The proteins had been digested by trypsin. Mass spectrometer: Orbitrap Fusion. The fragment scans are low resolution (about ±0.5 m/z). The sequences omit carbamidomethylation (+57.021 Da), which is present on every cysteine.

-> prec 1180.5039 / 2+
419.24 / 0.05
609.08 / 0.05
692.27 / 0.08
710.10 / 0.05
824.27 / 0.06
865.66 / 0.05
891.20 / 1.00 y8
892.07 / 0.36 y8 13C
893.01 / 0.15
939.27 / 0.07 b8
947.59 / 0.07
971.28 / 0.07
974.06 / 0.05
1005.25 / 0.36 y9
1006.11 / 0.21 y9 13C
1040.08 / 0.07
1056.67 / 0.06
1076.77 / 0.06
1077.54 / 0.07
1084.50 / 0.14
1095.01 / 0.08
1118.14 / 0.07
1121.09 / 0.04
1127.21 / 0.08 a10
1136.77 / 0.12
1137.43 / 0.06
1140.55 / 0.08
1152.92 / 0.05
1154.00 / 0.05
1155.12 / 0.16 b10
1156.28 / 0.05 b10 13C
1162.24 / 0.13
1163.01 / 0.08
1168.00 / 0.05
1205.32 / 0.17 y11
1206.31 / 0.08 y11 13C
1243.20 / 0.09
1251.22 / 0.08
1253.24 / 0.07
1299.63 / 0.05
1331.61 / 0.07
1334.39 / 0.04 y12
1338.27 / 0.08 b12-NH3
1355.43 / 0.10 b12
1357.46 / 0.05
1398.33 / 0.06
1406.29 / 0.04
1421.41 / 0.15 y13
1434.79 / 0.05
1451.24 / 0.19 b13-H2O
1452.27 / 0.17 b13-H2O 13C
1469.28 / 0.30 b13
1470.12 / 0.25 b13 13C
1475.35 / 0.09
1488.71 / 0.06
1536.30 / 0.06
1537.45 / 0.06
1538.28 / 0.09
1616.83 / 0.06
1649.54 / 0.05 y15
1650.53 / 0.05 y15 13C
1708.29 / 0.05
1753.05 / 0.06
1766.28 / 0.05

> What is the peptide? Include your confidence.
#1 TSYDEDLDSESLNPGEQGFEK 99%

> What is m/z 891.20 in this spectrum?
The ion y8 gives the peak at m/z 891.20; it corresponds to the last 8 residues (PGEQGFEK), charge 1+.

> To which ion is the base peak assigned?
That's y8 at m/z 891.20, in other words the last 8 residues (PGEQGFEK), charge 1+.

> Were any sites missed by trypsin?
Count: 0.